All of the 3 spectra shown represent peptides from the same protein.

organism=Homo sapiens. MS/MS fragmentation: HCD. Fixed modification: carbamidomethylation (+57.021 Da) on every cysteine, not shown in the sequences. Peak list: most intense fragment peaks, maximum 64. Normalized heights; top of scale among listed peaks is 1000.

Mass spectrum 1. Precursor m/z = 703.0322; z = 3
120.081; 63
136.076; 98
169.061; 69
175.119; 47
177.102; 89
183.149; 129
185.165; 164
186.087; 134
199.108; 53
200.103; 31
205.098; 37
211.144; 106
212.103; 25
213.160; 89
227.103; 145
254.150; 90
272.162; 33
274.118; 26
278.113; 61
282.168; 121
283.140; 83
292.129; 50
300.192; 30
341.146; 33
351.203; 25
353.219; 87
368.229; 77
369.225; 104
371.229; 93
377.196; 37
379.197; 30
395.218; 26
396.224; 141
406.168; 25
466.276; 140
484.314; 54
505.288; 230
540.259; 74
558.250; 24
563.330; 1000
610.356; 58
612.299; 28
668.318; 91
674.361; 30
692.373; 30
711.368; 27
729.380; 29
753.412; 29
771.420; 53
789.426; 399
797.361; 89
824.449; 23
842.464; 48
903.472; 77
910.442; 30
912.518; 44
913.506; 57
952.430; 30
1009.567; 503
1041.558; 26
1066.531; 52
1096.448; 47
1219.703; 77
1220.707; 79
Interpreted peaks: 175.119 -> y1 +R, 369.225 -> y3 +PP, 466.276 -> y4 +P, 563.330 -> y5 +P, 282.168 -> y5 2+, 692.373 -> y6 +E, 789.426 -> y7 +P, 395.218 -> y7 2+, 903.472 -> y8 +N, 1066.531 -> y9 +Y, 213.160 -> b2 +VI, 300.192 -> b3 +S, 371.229 -> b4 +A, 484.314 -> b5 +I, 771.420 -> b8 +SEA, 842.464 -> b9 +A, 913.506 -> b10 +A, 1041.558 -> b11 +Q, 674.361 -> y6-H2O, 353.219 -> b4-H2O, 753.412 -> b8-H2O, 824.449 -> b9-H2O, 185.165 -> a2, 199.108 -> internal-PE-CO, 200.103 -> internal-AQ, 212.103 -> internal-NP, 227.103 -> internal-PE, 254.150 -> internal-ISA-H2O, 272.162 -> internal-ISA, 278.113 -> internal-YN, 292.129 -> internal-QY, 341.146 -> internal-NPE, 136.076 -> immonium Y
Proposed peptide: VISAISEAAAQYNPEPPPPR
Confidence in the match: secure

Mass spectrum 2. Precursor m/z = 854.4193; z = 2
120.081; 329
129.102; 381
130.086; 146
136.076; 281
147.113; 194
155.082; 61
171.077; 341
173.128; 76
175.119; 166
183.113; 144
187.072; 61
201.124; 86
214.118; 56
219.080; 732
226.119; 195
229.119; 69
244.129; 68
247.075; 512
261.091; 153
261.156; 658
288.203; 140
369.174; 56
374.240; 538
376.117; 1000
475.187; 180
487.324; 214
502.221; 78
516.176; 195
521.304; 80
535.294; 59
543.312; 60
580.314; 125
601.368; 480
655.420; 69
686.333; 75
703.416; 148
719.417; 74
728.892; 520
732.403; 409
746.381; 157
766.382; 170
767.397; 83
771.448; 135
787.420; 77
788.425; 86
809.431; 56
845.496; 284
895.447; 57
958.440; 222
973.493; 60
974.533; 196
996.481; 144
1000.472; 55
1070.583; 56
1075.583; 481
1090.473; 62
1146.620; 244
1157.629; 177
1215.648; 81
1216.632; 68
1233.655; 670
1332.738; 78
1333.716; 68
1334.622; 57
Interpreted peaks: 147.113 -> y1 +K, 261.156 -> y2 +N, 374.240 -> y3 +L, 487.324 -> y4 +I, 601.368 -> y5 +N, 732.403 -> y6 +M, 845.496 -> y7 +L, 974.533 -> y8 +E, 1075.583 -> y9 +T, 1146.620 -> y10 +A, 1233.655 -> y11 +S, 247.075 -> b2 +DM, 376.117 -> b3 +E, 475.187 -> b4 +V, 129.102 -> y1-H2O, 130.086 -> y1-NH3, 244.129 -> y2-NH3, 1215.648 -> y11-H2O, 1216.632 -> y11-NH3, 219.080 -> a2, 201.124 -> internal-EV-CO, 229.119 -> internal-EV, 261.091 -> internal-ME
Proposed peptide: DMEVSATELMNILNK
Confidence in the match: secure

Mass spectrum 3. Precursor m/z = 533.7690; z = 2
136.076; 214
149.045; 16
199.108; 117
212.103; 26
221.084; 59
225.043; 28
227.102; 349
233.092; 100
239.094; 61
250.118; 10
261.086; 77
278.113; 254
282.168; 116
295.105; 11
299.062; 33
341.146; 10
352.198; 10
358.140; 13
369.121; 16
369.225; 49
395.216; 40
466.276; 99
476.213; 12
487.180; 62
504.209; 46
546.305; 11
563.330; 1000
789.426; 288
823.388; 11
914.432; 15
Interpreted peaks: 369.225 -> y3 +PPR, 466.276 -> y4 +P, 563.330 -> y5 +P, 282.168 -> y5 2+, 789.426 -> y7 +PE, 395.216 -> y7 2+, 278.113 -> b2 +YN, 504.209 -> b4 +PE, 352.198 -> y3-NH3, 546.305 -> y5-NH3, 261.086 -> b2-NH3, 358.140 -> b3-NH3, 487.180 -> b4-NH3, 250.118 -> a2, 476.213 -> a4, 199.108 -> internal-PE-CO, 212.103 -> internal-NP, 227.102 -> internal-PE, 341.146 -> internal-NPE, 136.076 -> immonium Y
Proposed peptide: YNPEPPPPR
Confidence in the match: secure

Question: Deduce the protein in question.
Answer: Calpain small subunit 1 (CAPNS1, P04632).

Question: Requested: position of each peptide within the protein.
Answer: VISAISEAAAQYNPEPPPPR (65-84), YNPEPPPPR (76-84), DMEVSATELMNILNK (112-126).

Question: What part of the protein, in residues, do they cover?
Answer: That is 35 of 268 residues, so 13%.